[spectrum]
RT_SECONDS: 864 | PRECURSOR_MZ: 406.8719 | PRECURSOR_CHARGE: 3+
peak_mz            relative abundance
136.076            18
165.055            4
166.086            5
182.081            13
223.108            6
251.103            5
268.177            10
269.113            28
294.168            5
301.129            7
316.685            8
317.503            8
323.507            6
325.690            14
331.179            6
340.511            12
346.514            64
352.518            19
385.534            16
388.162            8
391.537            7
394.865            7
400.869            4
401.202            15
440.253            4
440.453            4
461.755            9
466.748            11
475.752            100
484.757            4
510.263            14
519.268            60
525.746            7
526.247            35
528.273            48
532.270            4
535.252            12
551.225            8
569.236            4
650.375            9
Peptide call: HRIKDYHSY
Reliability: firm
Other possibilities: none
Modified residues: none
Molecular formula: C55H79N17O15
Matched intensity: 53%
Bonds covered: 5 of 8
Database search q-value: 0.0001
From protein: STAGA complex 65 subunit gamma (SUPT7L, O94864)
Location: 237-245
Assigned peaks: 136.08 imm. Y; 182.08 y1; 251.10 y2-H2O; 268.18 b4^2+; 269.11 y2; 294.17 b2; 301.13 int YH; 316.69 b5-H2O^2+; 325.69 b5^2+; 388.16 y3-H2O; 400.87 prec-H2O^3+; 466.75 b7-H2O^2+; 475.75 b7^2+; 510.26 b8-H2O^2+; 519.27 b8^2+; 532.27 y8-H2O^2+; 551.23 y4-H2O; 569.24 y4; 650.38 b5

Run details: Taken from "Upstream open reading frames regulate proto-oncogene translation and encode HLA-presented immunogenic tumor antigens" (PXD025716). Sample from Homo sapiens. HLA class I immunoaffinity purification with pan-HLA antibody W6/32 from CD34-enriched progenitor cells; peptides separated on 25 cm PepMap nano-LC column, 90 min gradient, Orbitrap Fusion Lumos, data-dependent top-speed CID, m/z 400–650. Sample conditions: material: CD34-enriched hematopoietic progenitor cells from mobilized blood; clinical group: benign (no hematological malignancy); extract: HLA class I peptides (W6/32 immunoaffinity); method: nano-LC-MS/MS, Orbitrap Fusion Lumos, CID, positive. The peptides were measured without protease digestion. Precursors were fragmented using CID.